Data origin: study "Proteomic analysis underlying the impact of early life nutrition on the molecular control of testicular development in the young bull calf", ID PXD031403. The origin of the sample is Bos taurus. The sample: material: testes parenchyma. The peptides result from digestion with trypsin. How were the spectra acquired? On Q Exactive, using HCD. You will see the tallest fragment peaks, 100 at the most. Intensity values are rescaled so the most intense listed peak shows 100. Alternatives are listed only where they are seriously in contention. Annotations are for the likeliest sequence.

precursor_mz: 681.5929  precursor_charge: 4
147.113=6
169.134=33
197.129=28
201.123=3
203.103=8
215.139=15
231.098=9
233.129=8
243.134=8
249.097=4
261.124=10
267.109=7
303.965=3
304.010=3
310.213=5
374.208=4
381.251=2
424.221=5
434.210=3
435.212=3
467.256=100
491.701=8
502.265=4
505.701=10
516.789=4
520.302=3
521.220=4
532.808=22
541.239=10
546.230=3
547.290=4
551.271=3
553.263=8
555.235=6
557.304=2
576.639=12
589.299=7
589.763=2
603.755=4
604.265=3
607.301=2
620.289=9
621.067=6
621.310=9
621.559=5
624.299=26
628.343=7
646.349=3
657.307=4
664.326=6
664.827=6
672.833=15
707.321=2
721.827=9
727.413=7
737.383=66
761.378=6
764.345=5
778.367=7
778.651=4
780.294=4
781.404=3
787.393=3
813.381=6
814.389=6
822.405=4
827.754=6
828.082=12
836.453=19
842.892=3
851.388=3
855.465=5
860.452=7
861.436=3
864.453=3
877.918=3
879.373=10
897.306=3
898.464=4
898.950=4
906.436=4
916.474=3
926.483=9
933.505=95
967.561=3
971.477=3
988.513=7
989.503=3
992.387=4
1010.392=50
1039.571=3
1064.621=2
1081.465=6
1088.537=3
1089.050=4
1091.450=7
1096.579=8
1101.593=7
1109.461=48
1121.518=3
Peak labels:
y1+: 147.113
a2+: 215.139
b2+: 243.134
y10++: 520.302
y5+: 557.304
y23++++: 621.067
y6+: 628.343
y7+: 727.413
b14++: 778.367
y15++: 822.405
y23+++: 827.754
y23+++ isotope: 828.082
b15++: 842.892
y8+: 855.465
y17-NH3++: 906.436
y18++: 971.477
y10+: 1039.571
y20++: 1088.537
Leading candidate: LEPAHPHLQGMSQEELAQVATHATK, probability 90%
PTMs: none; Monoisotopic mass: 2722.3497 Da; Error: -2.6 ppm; Explained intensity: 11%; Cleavages seen: 11 of 24; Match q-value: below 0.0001; Observed mass: 2722.342 Da; Order taken from the database: L1-E2, P3-H5, P6-H7, L8-G10, M11-E14, L16-A17, T21-T24